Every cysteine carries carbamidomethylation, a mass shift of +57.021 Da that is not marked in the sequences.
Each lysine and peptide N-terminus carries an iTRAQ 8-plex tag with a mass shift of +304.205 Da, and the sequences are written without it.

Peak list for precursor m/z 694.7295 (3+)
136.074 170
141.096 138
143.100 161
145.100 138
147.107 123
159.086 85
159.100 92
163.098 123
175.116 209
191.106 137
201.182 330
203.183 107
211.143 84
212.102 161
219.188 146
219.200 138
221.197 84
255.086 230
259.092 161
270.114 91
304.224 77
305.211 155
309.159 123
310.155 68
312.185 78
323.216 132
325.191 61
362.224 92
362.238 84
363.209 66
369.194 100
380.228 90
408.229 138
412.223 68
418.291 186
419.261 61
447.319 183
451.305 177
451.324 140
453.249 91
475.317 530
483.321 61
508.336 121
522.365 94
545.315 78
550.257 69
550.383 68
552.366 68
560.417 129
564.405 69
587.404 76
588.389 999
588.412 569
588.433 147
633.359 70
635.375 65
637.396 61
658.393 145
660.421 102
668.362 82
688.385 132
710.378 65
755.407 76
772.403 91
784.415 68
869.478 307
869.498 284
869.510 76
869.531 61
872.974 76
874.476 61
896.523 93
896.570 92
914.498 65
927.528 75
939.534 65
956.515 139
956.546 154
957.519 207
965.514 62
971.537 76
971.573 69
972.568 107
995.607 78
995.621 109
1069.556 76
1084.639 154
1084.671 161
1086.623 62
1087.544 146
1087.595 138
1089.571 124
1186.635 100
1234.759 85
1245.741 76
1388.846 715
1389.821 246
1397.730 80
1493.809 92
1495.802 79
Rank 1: GLLPPNVMSPNLQIER
Certainty: 99%
Monoisotopic mass: 2081.1610 Da; Precursor error: +2.7 ppm; Backbone bonds with an ion: 10 of 15; Neutral mass: 2081.167 Da; Residues the ladder does not order: P5-N6, P10-N11, L12-E15
Peak annotations:
y1: 175.116
cleaved tag: 305.211
int PPN: 309.159
b1: 362.238
int SPNL: 412.223
a2: 447.319
int PNLQ: 453.249
b2: 475.317
a3: 560.417
b3: 588.412
y5: 658.393
y6-NH3: 755.407
y7: 869.478
y8: 956.515
b7: 995.621
y9-H2O: 1069.556
y9: 1087.544
y10: 1186.635
y12: 1397.730

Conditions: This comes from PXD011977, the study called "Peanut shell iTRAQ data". Sample species: Arachis hypogaea. Sample details: run type: fraction series; material: shell; extract: high-pH reversed-phase peptide fraction; itraq channels: mixed treatment conditions. Enzymatic digestion was performed using trypsin. Instrument of acquisition: TripleTOF 5600.